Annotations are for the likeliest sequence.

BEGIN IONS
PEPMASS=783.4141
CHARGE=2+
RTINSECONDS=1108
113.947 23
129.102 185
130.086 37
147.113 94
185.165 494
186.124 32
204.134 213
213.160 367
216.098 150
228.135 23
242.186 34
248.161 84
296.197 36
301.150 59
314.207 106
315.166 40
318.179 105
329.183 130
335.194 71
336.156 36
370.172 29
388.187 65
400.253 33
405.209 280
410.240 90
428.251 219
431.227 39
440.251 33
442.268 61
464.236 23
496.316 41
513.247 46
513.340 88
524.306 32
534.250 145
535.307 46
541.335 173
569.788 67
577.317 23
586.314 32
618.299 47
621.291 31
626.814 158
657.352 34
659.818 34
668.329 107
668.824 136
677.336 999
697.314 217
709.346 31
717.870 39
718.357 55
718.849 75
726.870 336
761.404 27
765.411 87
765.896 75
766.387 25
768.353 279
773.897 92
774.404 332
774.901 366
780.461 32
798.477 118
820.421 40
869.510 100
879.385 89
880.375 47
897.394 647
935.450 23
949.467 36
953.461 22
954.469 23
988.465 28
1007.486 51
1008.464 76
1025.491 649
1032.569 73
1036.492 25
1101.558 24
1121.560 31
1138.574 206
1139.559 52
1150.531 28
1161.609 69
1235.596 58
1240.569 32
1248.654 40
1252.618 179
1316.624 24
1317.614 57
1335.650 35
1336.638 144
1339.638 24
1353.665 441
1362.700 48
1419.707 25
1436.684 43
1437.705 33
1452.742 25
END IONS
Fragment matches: y1 = 147.113, y2 = 204.134, y3 = 318.179, y4 = 405.209, y5 = 534.250, y6 = 697.314, y7 = 768.353, y8 = 897.394, y9 = 1025.491, y9^2+ = 513.247, y10 = 1138.574, y10^2+ = 569.788, y11 = 1252.618, y11^2+ = 626.814, y12 = 1353.665, y12^2+ = 677.336, y13 = 1452.742, y13^2+ = 726.870, b2 = 213.160, b3 = 314.207, b4 = 428.251, b5 = 541.335, b7 = 798.477, b8 = 869.510, b9 = 1032.569, b10 = 1161.609, b11 = 1248.654, b12 = 1362.700, b13 = 1419.707, y1-H2O = 129.102, y1-NH3 = 130.086, y2-H2O = 186.124, y3-NH3 = 301.150, y4-NH3 = 388.187, y8-H2O = 879.385, y8-NH3 = 880.375, y9-H2O = 1007.486, y9-NH3 = 1008.464, y11-NH3 = 1235.596, y11-NH3^2+ = 618.299, y12-H2O = 1335.650, y12-NH3 = 1336.638, y12-H2O^2+ = 668.329, y12-NH3^2+ = 668.824, y13-H2O^2+ = 717.870, y13-NH3^2+ = 718.357, b3-H2O = 296.197, b4-H2O = 410.240, b5-NH3 = 524.306, b7-H2O = 780.461, a2 = 185.165, a4 = 400.253, a5 = 513.340, precursor-H2O^2+ = 774.404, precursor-NH3^2+ = 774.901, internal TN = 216.098, internal NL = 228.135, internal LK = 242.186, internal VTN = 315.166, internal TNL = 329.183, internal LKEA = 442.268
Likeliest peptide: IVTNLKEAYESNGK
Conf.: very high, 99%
Competing matches: none found
Calculated monoisotopic mass: 1564.8097 Da
Precursor mass error: +2.5 ppm
Cleavages seen: 13 of 13
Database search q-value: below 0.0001
Organism: Cellulophaga lytica
Measured neutral mass: 1564.814 Da
Order not fixed by the main ion series: none

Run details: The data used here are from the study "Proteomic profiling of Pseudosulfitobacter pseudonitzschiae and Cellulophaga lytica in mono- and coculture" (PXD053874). Species listed for the study: Cellulophaga lytica and Pseudosulfitobacter pseudonitzschiae. Experimental condition: material: cells from agar colonies; medium: RMAR agar (1.2% agar). The peptides come from proteins digested with trypsin. Mass spectrometer: Orbitrap Exploris 480. Fragmentation method: HCD.